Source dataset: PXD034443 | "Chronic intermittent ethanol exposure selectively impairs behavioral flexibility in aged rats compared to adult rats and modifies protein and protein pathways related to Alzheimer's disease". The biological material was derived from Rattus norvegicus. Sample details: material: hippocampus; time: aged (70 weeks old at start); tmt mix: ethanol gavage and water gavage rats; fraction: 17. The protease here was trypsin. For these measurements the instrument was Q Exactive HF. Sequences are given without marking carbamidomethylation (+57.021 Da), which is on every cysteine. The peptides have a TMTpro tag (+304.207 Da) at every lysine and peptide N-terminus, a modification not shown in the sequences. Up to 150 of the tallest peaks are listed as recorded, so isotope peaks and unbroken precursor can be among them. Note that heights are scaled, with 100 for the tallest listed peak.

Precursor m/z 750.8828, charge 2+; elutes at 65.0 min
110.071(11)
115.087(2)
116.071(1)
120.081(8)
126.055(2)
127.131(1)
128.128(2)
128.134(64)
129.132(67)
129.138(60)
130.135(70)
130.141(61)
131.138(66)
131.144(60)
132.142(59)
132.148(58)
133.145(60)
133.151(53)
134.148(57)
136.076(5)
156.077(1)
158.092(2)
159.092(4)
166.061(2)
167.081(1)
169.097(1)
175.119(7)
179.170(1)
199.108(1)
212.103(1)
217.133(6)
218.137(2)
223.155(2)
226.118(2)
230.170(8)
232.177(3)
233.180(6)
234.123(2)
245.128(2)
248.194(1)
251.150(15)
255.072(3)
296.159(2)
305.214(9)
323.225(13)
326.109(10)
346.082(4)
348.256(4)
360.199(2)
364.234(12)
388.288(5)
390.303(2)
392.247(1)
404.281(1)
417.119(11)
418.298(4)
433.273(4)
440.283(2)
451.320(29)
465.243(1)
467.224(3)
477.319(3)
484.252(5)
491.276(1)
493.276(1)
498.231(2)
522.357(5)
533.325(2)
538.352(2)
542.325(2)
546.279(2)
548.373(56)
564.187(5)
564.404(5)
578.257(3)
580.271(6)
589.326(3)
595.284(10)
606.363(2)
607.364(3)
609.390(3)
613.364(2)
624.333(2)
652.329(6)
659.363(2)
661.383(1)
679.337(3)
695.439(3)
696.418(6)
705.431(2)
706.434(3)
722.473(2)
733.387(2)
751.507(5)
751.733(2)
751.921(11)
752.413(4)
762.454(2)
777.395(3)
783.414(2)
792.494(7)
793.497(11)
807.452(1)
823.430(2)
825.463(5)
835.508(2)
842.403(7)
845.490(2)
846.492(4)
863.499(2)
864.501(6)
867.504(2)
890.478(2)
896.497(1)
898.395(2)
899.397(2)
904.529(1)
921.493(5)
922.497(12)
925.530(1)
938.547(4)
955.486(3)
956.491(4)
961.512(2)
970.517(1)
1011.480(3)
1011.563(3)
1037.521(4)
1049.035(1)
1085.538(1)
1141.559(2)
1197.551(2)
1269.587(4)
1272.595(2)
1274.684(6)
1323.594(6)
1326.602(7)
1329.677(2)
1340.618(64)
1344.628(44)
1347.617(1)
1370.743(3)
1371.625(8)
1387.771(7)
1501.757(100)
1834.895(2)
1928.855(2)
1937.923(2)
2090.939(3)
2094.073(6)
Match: CDVYLWGAGR
Probability: 0.90
Molecular formula: C61[13C]7H102N16[15N]2O18S; Calculated monoisotopic mass: 1499.7516 Da; Precursor error: -0.4 ppm; Explained intensity: 52%; Precursor neutral mass: 1499.751 Da; Order not shown by the fragments: G7-G9
Peak assignments:
* 130.135 = tag reporter
* 129.132 = tag reporter
* 131.138 = tag reporter
* 128.134 = tag reporter
* 130.141 = tag reporter
* 131.144 = tag reporter
* 129.138 = tag reporter
* 133.145 = tag reporter
* 132.142 = tag reporter
* 132.148 = tag reporter
* 134.148 = tag reporter
* 133.151 = tag reporter
* 305.214 = intact tag
* 175.119 = y1
* 842.403 = b4
* 580.271 = b2
* 136.076 = immonium Y
* 921.493 = y8
* 159.092 = immonium W
* 679.337 = b3
* 955.486 = b5
* 546.279 = y5
* 1141.559 = b6
* 360.199 = y4
* 158.092 = y1-NH3
* 659.363 = y6
* 128.128 = tag reporter
* 465.243 = b1
* 127.131 = tag reporter